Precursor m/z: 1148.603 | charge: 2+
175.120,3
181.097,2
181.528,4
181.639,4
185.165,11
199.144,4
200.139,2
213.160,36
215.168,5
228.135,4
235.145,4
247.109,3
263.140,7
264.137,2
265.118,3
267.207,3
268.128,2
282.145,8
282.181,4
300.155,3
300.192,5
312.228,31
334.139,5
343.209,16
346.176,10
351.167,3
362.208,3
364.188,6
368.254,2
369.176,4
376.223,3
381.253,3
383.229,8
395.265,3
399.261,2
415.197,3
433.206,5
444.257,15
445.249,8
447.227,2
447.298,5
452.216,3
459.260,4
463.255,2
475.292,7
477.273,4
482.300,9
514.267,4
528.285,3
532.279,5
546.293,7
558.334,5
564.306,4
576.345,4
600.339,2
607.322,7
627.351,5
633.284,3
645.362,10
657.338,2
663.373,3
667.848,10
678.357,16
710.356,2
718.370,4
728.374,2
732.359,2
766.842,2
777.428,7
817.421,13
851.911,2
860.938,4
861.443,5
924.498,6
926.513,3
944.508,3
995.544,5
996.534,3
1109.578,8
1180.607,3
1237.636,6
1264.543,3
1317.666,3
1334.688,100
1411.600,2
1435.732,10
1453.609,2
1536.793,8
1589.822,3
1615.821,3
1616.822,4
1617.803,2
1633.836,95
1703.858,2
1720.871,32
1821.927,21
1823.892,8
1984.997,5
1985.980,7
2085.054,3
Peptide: IVVYTSPTTPGANAFVAYTPAR, 99%
Modified residues: none; Theoretical neutral mass: 2295.1899 Da; Explained intensity: 76%; Bonds covered: 19 of 21; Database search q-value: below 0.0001; Source protein: PsbP C-terminal domain-containing protein (Esi_0233_0001, D7FSF3); Stretches of unproven order: I1-V2, P20-A21
Marked peaks: y1 at 175.120, a2 at 185.165, VV internal at 199.144, b2 at 213.160, VY-28 internal at 235.145, YT-18 internal at 247.109, VY internal at 263.140, YT internal at 265.118, PTT-18 internal at 282.145, PTT internal at 300.155, b3 at 312.228, y3 at 343.209, VYT-18 internal at 346.176, VVY internal at 362.208, VYT internal at 364.188, AYTP internal at 433.206, y4 at 444.257, a4 at 447.298, VVYT internal at 463.255, b4 at 475.292, b5-18 at 558.334, b5 at 576.345, y5 at 607.322, b6-18 at 645.362, b6 at 663.373, y13^2 at 667.848, y6 at 678.357, y14^2 at 718.370, y7 at 777.428, y16^2 at 817.421, y17^2 at 860.938, y17^2 M+1 at 861.443, y8 at 924.498, b9-18 at 944.508, y9 at 995.544, y10 at 1109.578, y11 at 1180.607, y12 at 1237.636, y13-17 at 1317.666, y13 at 1334.688, y14 at 1435.732, y15 at 1536.793, y16-18 at 1615.821, y16-17 at 1616.822, y16 at 1633.836, y17-17 at 1703.858, y17 at 1720.871, y18 at 1821.927, y19 at 1984.997

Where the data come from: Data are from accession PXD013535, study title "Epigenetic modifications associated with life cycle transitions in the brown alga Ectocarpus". Sample origin: Ectocarpus siliculosus. Sample details: strain: Ec32; material: histones from isolated nuclei; extract: acid-extracted histones, SDS-PAGE gel band, protease digest. Digested with trypsin. MS instrument: Q Exactive HF-X | fragmentation: HCD.